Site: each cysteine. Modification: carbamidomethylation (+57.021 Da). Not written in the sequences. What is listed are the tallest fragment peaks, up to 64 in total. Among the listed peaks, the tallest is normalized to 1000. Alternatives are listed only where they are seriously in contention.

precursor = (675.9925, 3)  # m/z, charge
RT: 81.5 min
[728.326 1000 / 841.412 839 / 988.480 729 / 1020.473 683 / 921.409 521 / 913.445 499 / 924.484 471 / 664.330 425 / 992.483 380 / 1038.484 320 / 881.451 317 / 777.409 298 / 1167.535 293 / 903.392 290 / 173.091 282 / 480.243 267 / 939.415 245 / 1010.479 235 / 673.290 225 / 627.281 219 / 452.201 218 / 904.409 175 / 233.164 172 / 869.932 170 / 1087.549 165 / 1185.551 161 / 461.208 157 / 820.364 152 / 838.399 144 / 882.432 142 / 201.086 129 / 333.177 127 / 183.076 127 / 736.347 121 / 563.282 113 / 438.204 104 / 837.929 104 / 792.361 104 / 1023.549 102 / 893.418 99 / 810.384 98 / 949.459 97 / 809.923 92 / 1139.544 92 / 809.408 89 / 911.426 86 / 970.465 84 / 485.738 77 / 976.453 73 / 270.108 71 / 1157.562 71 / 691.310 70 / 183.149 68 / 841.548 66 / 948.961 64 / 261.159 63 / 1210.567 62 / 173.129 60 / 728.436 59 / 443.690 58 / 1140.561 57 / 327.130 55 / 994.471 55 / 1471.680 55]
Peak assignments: -
Assignment: not identified

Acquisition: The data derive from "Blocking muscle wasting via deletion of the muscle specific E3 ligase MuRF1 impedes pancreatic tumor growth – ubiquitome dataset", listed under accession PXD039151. The sample under study is from Mus musculus. Sample conditions: material: tibialis anterior muscle (pooled); extract: diGly (K-ε-GG) ubiquitin remnant peptide enrichment. The proteins were cleaved with trypsin. MS/MS on Orbitrap Fusion Lumos, fragmentation by HCD.